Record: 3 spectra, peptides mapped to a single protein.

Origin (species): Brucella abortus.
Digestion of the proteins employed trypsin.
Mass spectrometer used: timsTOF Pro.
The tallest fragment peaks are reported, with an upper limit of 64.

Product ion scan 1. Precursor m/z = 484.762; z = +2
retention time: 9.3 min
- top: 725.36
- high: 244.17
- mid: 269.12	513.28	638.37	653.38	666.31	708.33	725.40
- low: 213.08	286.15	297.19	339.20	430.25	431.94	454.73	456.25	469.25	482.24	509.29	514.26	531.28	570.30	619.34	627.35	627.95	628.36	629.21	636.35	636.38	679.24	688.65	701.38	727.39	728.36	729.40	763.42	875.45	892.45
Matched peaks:
- y_2 +PK, 244.17
- y_4 +PD, 456.25
- y_5 +N, 570.30
- b_2 +RE, 286.15
- b_4 +IN, 513.28
- b_6 +PD, 725.36
- b_2-NH3, 269.12
- b_6-NH3, 708.33
ID: REINPDPK
Confidence: firm, 99%

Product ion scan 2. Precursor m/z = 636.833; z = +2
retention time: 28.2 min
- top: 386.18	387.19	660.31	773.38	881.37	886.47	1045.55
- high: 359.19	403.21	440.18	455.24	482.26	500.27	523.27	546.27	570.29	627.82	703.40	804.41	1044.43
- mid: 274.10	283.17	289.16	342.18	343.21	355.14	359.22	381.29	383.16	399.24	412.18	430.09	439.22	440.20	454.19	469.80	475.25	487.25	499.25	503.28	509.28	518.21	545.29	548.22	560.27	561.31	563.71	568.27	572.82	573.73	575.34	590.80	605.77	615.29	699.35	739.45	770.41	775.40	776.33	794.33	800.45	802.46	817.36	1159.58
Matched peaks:
- y_2 +NR, 289.16
- y_3 +N, 403.21
- y_5 +AA, 545.29
- y_6 +D, 660.31
- y_7 +L, 773.38
- y_8 +L, 886.47
- y_11 +SGE, 1159.58
- b_4, 387.19
- b_5 +L, 500.27
- y_3-NH3, 386.18
- y_9-H2O++, 499.25
- b_5-H2O, 482.26
- parent-H2O++, 627.82
- int. SGE, 274.10
ID: LSGELLDAANNR
Confidence: firm, 99%

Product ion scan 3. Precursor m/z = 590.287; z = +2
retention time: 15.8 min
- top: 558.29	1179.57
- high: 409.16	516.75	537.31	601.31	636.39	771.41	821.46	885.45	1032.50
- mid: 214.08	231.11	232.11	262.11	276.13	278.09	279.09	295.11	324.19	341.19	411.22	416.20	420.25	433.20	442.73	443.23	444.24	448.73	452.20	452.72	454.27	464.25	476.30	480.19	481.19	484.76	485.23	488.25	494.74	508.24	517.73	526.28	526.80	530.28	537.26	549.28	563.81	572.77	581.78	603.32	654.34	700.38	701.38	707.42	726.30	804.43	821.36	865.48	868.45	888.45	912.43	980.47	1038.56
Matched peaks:
- y_3 +HGK, 341.19
- y_4 +L, 454.27
- y_5 +M(ox), 601.31
- y_6 +V, 700.38
- y_7 +A, 771.41
- y_8 +N, 885.45
- y_8++, 443.23
- y_9 +M(ox), 1032.50
- y_9++, 516.75
- b_2 +FM(ox), 295.11
- b_3 +N, 409.16
- b_4 +A, 480.19
- b_6 +VM(ox), 726.30
- y_5-CH4SO, 537.31
- y_7-CH4SO, 707.42
- y_8-CH4SO, 821.46
- y_9-NH3++, 508.24
- b_2-CH4SO, 231.11
- b_7-H2O, 821.36
- a_4, 452.20
- parent-CH4SO++, 558.29
- parent-NH3++, 581.78
ID: FM(ox)NAVM(ox)LHGK
Confidence: firm, 99%

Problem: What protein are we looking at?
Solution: Small ribosomal subunit protein uS7 (rpsG, Q57CQ4).

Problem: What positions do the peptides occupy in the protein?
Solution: REINPDPK (10-17), FMNAVMLHGK (26-35), LSGELLDAANNR (120-131).

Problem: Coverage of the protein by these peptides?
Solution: covered=30; length=156 residues; coverage=19%